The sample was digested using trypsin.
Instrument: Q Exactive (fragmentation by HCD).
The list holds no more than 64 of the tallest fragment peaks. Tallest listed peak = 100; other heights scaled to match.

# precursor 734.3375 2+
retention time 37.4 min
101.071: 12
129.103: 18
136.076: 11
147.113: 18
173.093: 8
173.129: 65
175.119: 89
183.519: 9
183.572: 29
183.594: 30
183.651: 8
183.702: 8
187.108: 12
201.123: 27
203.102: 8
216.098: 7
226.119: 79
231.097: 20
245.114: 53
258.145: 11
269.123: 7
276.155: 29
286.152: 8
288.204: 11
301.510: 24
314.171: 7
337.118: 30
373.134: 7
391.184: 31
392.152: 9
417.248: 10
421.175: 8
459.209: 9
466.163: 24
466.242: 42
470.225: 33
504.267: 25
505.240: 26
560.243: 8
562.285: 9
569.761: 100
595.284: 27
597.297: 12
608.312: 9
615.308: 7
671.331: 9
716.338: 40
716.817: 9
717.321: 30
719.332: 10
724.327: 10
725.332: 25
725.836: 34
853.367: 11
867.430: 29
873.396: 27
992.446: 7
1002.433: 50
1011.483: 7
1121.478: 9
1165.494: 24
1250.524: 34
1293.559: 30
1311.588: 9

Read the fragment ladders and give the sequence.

Precursor m/z 734.3375, charge 2+, neutral mass 1466.660 Da.

y series, read from the C-terminus, starting from water plus a proton (19.018):
y1 175.119: +156.101 = R
y3 466.242: +291.123 = a gap (could be Q + Y, in either order)
y4 595.284: +129.042 = E
y5 724.327: +129.043 = E
y6 853.367: +129.040 = E
The gap from the last y ion to the whole peptide (MH+) is 614.30, which corresponds to a gap of unknown composition

b fragments, read from the N-terminus, starting with one proton (1.007):
b2 201.123: +200.116 = a gap (could be L/I + S, or T + V, in either order)
b4 459.209: +258.086 = a gap consistent with E + E
b5 615.308: +156.099 = R
b7 873.396: +258.088 = a gap consistent with E + E
b8 1002.433: +129.037 = E
b9 1165.494: +163.061 = Y
b10 1293.559: +128.065 = Q
Subtracting water and the last b ion from MH+: 156.10 = R

These steps get as far as <200.116><258.086>REEEYQR, leaving the gaps open.

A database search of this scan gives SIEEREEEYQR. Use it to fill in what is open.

- SI: calculated 200.116, observed 200.116
- EE: calculated 258.085, observed 258.086
The peptide's calculated mass is 1466.664 Da.

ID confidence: very high, 99%
Annotated peaks:
175.12  y1
466.24  y3
595.28  y4
724.33  y5
853.37  y6
505.24  y7^2
569.76  y8^2
201.12  b2
459.21  b4
615.31  b5
873.40  b7
1002.43  b8
1165.49  b9
1293.56  b10
286.15  y2-NH3
992.45  y7-NH3
1121.48  y8-NH3
1250.52  y9-NH3
597.30  b5-H2O
173.13  a2
725.33  precursor-H2O^2
725.84  precursor-NH3^2
421.18  internal EYQ
101.07  Q immonium
136.08  Y immonium